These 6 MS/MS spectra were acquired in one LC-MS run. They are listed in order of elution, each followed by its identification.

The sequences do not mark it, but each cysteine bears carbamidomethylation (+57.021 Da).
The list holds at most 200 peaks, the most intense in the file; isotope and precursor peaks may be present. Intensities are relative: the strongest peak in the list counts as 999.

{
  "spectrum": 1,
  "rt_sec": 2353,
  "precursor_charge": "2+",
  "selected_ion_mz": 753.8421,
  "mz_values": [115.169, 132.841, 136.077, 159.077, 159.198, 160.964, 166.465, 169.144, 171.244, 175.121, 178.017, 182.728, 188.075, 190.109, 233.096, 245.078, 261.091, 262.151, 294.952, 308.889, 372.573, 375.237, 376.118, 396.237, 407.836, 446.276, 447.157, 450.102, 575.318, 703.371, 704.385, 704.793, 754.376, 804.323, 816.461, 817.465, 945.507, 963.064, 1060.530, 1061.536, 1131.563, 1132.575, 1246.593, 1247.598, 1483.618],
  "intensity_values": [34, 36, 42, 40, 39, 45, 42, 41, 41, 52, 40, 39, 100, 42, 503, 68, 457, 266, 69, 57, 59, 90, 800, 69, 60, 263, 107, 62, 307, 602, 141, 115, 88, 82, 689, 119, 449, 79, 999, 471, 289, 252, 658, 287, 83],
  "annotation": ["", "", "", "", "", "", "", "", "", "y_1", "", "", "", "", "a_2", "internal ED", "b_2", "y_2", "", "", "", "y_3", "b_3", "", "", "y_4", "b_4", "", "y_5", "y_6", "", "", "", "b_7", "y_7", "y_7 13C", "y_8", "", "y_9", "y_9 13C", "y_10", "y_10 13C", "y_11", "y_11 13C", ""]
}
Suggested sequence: MEDAN[+0.9840]EIQEALSR
Assignment confidence: very strong, 99%
Modified residues: deamidation on N5 | Species: Homo sapiens

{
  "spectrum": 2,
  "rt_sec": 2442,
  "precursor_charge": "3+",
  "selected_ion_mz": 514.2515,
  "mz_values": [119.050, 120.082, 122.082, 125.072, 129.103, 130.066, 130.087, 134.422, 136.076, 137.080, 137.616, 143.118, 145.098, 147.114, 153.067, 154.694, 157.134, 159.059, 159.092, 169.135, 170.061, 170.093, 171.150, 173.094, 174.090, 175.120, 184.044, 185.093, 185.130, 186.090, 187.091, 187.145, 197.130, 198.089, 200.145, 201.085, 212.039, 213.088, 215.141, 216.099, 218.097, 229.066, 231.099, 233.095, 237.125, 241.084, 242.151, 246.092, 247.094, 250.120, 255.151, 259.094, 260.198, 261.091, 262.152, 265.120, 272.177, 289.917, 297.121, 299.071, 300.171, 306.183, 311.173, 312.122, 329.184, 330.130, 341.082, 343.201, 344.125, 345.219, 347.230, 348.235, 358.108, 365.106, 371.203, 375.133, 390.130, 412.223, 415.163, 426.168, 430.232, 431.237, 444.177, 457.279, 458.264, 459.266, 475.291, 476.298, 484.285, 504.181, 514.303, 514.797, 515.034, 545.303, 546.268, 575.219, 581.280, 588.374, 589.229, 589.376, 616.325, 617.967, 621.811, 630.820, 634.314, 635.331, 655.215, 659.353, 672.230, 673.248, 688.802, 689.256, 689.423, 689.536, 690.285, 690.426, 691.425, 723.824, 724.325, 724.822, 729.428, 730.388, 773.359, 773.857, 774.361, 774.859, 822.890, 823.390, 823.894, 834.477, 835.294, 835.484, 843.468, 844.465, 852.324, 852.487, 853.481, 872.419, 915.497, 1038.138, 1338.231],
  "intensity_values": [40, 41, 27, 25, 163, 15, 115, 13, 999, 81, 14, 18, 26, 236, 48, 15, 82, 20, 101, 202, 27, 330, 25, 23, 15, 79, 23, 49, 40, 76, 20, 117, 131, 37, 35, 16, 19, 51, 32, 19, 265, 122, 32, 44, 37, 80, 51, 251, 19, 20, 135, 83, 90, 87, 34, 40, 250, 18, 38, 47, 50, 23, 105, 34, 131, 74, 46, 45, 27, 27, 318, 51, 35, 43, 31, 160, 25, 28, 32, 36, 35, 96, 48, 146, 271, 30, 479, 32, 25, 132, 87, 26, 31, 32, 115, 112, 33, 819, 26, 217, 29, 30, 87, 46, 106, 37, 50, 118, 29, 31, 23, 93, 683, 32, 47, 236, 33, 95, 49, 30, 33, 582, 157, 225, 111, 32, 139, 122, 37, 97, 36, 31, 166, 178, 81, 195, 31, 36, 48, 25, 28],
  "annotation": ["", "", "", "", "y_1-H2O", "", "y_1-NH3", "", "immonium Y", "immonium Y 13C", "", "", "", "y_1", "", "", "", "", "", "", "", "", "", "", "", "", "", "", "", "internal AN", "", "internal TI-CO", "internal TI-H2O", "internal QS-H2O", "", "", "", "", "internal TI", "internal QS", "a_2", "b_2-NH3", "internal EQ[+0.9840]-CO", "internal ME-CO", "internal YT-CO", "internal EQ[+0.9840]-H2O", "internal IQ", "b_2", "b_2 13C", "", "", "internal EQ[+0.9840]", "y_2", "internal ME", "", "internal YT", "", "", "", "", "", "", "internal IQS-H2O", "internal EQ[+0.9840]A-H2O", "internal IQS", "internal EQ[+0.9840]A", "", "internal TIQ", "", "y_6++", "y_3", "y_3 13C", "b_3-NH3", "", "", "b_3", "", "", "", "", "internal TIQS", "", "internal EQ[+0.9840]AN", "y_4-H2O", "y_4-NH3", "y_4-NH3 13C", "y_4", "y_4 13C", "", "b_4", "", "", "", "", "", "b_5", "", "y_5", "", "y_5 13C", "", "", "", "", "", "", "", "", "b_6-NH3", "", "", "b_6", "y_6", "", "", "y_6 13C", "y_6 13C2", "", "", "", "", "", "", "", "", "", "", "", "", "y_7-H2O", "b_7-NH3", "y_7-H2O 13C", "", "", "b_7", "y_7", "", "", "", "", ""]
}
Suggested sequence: NMEQ[+0.9840]ANYTIQSLK
Assignment confidence: very strong, 99%
Modified residues: deamidation on Q4 | Species: Homo sapiens

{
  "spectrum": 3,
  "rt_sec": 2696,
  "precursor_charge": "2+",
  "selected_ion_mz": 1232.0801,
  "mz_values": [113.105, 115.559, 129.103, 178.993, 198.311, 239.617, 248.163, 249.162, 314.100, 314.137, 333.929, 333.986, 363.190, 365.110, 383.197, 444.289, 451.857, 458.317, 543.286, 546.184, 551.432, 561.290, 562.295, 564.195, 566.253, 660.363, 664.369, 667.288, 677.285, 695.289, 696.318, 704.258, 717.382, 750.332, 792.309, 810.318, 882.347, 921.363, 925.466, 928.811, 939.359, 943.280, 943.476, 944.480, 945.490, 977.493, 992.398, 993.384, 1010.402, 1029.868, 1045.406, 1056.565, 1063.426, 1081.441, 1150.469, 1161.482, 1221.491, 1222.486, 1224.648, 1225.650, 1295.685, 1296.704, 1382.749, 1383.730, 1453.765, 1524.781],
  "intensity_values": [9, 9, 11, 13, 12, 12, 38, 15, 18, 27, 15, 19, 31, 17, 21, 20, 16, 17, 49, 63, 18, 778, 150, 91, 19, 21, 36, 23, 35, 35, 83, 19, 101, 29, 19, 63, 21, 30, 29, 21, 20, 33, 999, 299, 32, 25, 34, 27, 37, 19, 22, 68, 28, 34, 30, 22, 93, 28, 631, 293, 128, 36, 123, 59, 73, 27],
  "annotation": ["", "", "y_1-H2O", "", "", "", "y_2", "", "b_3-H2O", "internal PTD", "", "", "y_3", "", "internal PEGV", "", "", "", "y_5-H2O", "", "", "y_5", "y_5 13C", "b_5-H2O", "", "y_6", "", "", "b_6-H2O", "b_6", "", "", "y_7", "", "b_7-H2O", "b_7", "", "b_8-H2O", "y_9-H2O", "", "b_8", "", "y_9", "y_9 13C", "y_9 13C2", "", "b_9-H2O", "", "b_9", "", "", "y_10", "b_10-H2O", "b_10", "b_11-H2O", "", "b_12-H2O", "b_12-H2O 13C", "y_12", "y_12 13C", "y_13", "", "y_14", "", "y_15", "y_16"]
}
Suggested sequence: EDSSYLDEAASAPAIPEGVPTDTK
Assignment confidence: very strong, 99%
Modified residues: none | Species: Homo sapiens

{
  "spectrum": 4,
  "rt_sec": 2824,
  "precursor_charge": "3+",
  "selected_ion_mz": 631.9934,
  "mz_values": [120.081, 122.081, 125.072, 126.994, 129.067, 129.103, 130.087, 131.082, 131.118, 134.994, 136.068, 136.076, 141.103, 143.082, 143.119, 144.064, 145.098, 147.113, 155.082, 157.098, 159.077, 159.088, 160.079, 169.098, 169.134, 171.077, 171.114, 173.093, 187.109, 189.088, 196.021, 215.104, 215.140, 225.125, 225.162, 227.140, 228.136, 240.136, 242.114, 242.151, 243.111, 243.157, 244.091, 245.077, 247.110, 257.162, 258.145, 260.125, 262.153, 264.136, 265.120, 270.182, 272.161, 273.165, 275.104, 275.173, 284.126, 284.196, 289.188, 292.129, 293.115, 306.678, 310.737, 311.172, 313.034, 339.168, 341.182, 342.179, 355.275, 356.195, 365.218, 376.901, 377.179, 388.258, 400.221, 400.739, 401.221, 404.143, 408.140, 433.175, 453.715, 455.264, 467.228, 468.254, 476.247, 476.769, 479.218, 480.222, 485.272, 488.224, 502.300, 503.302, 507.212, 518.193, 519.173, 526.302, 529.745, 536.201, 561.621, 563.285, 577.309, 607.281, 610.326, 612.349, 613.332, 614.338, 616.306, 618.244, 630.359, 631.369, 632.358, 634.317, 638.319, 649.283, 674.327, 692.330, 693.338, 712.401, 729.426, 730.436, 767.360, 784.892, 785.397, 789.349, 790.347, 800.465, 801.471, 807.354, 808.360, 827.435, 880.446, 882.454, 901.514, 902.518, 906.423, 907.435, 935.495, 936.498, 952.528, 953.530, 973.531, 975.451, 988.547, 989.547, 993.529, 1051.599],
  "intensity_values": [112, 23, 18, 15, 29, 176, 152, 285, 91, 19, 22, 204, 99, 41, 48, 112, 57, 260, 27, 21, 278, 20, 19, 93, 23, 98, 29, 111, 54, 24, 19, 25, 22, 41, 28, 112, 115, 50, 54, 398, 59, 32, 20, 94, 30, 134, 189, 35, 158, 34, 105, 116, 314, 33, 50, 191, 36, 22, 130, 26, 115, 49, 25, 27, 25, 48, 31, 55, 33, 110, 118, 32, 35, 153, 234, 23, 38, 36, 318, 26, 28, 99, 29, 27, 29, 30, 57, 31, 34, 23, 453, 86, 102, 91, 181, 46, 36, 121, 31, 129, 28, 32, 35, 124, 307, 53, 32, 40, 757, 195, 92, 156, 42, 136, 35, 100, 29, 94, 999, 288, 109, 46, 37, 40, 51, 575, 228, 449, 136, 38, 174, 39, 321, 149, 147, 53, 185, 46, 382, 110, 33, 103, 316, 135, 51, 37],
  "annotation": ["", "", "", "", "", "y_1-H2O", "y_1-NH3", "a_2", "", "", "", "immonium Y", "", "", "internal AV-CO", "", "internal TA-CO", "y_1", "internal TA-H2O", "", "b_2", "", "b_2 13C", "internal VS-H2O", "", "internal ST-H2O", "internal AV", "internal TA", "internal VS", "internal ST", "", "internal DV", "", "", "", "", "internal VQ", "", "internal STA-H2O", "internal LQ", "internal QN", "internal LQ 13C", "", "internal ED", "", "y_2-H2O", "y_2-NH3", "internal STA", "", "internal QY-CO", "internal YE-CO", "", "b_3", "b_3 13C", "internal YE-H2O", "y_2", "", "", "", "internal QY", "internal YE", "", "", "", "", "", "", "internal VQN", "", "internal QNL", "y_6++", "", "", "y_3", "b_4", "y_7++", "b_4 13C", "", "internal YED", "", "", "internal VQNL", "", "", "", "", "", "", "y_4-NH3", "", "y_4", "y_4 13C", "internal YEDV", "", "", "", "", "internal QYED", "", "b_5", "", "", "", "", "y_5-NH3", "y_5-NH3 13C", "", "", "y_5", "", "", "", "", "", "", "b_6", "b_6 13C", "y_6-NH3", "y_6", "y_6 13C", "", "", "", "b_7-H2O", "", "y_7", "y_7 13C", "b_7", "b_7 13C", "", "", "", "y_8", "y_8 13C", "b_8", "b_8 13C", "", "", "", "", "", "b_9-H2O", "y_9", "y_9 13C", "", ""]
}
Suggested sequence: SALQYEDVSTAVQNLQK
Assignment confidence: very strong, 99%
Modified residues: none | Species: Homo sapiens

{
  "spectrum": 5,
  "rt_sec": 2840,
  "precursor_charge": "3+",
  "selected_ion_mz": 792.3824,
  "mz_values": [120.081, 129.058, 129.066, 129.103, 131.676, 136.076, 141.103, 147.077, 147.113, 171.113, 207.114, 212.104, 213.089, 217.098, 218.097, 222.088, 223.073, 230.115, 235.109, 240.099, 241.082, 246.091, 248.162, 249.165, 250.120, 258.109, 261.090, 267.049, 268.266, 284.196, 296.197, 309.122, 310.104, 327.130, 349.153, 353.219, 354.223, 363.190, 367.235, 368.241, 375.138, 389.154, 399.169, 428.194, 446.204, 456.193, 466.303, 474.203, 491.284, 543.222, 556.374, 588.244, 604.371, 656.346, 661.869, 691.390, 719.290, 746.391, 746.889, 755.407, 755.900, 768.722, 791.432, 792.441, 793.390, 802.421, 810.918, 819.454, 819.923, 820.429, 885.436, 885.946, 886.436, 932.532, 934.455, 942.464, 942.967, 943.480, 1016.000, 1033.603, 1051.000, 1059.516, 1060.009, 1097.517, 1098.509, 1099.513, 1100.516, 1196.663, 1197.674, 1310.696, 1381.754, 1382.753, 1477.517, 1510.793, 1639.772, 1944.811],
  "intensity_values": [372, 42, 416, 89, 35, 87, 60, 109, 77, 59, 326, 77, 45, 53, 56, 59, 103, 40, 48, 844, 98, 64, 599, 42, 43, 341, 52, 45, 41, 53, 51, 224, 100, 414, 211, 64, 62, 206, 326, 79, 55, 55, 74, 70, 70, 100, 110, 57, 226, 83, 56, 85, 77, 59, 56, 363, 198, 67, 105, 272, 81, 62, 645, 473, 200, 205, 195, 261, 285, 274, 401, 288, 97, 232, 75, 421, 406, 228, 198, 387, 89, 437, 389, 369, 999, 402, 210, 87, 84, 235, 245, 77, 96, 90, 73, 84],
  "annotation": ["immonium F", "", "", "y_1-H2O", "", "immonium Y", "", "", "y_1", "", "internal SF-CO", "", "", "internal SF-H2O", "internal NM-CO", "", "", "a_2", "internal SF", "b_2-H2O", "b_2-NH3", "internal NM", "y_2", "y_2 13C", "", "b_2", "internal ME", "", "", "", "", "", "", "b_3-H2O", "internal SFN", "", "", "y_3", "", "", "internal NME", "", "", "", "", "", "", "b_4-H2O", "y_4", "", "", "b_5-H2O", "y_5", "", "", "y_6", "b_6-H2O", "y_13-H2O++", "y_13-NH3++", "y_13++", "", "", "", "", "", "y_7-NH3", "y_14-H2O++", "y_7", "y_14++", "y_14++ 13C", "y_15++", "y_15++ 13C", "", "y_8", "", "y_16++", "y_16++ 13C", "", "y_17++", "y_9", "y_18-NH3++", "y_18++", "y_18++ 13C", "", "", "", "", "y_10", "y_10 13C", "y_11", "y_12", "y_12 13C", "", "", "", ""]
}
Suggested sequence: Q[+0.9840]QSFNMEQANYTIQSLKDTK
Assignment confidence: strong, 85%
Other candidates: QQ[+0.9840]SFNMEQANYTIQSLKDTK - very weak, 15%
Modified residues: deamidation on Q1 | Species: Homo sapiens

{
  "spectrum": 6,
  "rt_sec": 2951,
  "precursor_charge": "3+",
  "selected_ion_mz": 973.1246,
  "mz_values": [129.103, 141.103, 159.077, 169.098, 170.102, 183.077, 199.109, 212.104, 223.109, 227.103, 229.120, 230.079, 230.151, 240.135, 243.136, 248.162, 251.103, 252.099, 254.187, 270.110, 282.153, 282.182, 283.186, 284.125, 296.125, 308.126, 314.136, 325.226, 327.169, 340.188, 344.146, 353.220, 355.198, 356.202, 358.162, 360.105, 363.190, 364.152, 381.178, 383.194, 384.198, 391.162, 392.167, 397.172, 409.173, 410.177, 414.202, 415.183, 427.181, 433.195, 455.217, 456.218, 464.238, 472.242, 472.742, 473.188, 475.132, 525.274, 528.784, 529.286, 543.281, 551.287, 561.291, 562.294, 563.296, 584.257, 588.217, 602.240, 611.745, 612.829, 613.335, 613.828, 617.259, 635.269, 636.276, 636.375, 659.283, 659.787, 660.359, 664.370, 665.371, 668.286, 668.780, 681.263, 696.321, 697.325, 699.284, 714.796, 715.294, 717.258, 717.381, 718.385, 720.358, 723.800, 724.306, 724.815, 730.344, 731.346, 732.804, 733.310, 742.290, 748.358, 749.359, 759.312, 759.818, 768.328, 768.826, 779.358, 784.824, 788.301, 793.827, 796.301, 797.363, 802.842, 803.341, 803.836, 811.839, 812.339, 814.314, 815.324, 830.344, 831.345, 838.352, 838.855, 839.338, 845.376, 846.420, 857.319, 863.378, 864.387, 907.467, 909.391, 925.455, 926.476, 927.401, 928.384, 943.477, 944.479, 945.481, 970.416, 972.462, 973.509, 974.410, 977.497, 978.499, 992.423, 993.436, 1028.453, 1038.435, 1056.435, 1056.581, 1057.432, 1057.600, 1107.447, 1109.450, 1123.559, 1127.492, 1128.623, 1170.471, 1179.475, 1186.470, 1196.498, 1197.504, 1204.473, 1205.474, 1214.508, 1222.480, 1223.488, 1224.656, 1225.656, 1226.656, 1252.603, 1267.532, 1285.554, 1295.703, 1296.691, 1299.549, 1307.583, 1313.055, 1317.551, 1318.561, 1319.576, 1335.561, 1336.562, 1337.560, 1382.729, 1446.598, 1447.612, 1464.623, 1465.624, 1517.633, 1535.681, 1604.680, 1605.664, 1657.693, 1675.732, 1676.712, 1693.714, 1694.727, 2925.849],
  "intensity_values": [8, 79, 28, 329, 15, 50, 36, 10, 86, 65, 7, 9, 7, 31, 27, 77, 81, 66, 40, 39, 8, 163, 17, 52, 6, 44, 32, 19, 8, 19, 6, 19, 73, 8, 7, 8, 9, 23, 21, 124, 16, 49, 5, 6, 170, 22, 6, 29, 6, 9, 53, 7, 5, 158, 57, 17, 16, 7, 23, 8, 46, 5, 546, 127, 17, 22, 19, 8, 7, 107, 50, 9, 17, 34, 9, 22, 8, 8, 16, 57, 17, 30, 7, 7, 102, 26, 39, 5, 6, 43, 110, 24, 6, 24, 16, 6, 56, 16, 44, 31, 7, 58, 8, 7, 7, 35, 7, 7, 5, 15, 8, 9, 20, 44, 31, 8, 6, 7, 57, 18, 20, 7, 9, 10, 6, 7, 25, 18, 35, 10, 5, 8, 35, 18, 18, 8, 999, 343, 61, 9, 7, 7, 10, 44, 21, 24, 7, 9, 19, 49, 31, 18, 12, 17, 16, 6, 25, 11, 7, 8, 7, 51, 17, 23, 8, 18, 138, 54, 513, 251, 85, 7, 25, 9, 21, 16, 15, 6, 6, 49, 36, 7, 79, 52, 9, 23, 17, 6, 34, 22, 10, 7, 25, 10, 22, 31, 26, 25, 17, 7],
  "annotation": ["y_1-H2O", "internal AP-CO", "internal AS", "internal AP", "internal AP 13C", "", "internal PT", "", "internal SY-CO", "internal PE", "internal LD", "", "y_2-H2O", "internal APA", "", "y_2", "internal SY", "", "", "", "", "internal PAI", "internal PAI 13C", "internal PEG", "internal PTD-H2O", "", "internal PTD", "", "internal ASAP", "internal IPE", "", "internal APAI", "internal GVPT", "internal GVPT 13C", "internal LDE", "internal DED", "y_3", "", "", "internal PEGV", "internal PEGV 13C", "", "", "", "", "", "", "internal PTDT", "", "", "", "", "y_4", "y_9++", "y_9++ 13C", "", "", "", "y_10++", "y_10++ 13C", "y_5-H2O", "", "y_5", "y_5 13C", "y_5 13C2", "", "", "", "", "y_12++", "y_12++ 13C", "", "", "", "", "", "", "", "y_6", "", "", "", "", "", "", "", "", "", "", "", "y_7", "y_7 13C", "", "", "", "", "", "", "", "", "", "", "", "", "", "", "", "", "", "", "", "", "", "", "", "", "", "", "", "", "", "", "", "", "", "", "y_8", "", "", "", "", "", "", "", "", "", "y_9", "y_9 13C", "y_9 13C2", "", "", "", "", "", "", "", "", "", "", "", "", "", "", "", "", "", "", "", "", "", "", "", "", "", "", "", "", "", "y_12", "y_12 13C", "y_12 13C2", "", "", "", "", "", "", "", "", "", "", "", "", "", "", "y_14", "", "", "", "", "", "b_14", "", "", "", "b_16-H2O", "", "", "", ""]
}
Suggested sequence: [+42.0106]-LLADEDSSYLDEAASAPAIPEGVPTDTK
Assignment confidence: strong, 90%
Modified residues: acetylation on the N-terminus | Species: Homo sapiens

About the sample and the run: Organism: Homo sapiens. For these spectra the fragmentation method was HCD.